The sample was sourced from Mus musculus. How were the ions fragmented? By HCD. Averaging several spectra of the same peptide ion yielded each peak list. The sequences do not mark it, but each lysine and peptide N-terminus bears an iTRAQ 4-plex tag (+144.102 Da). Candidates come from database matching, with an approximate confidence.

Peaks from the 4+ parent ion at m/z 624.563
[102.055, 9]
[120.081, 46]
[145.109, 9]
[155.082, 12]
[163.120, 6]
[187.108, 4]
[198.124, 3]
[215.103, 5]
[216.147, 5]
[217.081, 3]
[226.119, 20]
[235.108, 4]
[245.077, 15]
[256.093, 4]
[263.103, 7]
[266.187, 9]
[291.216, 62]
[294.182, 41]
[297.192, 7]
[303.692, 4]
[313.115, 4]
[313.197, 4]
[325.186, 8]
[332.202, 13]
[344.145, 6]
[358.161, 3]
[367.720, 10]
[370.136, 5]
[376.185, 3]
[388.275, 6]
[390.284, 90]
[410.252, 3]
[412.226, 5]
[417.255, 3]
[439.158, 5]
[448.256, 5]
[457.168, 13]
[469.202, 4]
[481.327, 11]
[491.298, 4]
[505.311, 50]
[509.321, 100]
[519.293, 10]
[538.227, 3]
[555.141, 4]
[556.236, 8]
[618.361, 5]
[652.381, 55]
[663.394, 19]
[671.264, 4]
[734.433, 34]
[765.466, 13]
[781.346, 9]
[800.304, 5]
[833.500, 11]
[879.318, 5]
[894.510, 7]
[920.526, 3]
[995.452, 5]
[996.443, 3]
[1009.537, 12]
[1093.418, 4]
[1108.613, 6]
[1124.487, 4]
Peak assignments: y1 at 291.216, y2 at 390.284, y3 at 505.311, y4 at 652.381, y5 at 765.466, y6 at 894.510, y7 at 1009.537, y8 at 1108.613, b1 at 216.147, b2 at 313.197, b3 at 410.252, b4 at 509.321, b6 at 663.394, b7 at 734.433, b8 at 833.500, b9 at 920.526, a4 at 481.327, internal-PG at 155.082, internal-VS at 187.108, internal-VD at 215.103, internal-DE-CO at 217.081, internal-PGA at 226.119, internal-FD-CO at 235.108, internal-DE at 245.077, internal-FD at 263.103, internal-PPV at 294.182, internal-VPGA at 325.186, internal-EVD at 344.145, internal-DEL at 358.161, internal-LFD at 376.185, internal-PGAVS at 412.226, internal-PPVPG at 448.256, internal-PPVPGA at 519.293, imm E at 102.055, imm F at 120.081, cleaved tag at 145.109
Suggested sequence: APPVPGAVSGGS[Phospho]GEVDELFDVK (medium); or APPVPGAVS[Phospho]GGSGEVDELFDVK (very low)
Protein: Coatomer subunit epsilon (Cope, O89079)
Residues: 2-23